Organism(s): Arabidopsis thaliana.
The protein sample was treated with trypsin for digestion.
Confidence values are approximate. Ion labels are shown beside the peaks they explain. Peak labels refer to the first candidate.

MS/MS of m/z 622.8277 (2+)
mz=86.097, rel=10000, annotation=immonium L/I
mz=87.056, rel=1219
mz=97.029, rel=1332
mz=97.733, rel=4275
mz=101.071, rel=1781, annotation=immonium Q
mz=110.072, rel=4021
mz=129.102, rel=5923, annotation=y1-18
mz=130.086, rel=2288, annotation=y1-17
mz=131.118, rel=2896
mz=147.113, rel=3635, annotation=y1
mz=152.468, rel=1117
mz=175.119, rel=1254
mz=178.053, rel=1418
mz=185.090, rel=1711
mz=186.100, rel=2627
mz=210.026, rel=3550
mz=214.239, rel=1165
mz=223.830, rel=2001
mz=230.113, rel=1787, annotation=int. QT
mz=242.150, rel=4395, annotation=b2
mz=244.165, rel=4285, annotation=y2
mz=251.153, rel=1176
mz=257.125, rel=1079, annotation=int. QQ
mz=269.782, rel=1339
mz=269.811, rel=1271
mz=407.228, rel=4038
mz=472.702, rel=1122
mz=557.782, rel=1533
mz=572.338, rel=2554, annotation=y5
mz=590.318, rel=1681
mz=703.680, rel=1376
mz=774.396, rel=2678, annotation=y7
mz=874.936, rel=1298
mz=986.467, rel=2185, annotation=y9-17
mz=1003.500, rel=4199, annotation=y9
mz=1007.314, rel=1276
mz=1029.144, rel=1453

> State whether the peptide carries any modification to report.
No, there is none to report.

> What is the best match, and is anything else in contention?
IQQTSDSIQPK (prob. 99%)

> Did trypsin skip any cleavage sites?
No, none.

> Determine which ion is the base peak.
m/z 86.097 = immonium L/I; the immonium ion of leucine or isoleucine.